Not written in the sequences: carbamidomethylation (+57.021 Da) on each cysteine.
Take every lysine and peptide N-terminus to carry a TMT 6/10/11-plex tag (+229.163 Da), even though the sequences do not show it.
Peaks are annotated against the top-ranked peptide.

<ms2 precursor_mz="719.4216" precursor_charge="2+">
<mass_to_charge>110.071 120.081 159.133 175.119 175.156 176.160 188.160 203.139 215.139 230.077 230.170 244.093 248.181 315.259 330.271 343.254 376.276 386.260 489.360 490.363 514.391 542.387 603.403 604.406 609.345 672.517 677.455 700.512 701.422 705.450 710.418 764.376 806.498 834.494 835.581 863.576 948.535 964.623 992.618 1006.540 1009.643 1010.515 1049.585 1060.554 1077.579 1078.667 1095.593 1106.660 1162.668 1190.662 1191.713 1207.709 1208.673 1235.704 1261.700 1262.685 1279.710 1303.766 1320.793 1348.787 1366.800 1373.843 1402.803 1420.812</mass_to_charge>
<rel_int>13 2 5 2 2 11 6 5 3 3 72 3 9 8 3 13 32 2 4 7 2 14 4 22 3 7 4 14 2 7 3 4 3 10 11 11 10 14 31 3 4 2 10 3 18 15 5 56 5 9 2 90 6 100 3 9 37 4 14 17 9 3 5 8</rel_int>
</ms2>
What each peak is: {"1235.704": "b6", "1207.709": "a6", "230.170": "intact tag", "1106.660": "b5", "992.618": "b4", "1077.579": "y7-H2O", "1348.787": "b7", "1078.667": "a5", "700.512": "b2", "1320.793": "a7", "964.623": "a4", "343.254": "b1", "835.581": "a3", "863.576": "b3", "315.259": "a1", "672.517": "a2", "1095.593": "y7", "203.139": "y2", "710.418": "precursor-H2O 2+", "609.345": "b6-H2O 2+"}
First choice: LKYENELA (confident)
Error: +0.4 ppm
Neutral mass: 1436.829 Da

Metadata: The sample comes from Homo sapiens. Recorded for this sample: material: esophageal biopsy; multiplexed: Barrett's esophagus, paired adjacent normal and non-Barrett's control biopsies. The protease used was trypsin. MS/MS acquired on Q Exactive HF-X. Peaks come from MaxQuant's processed lists, in which most multiply charged fragments are given as 1+.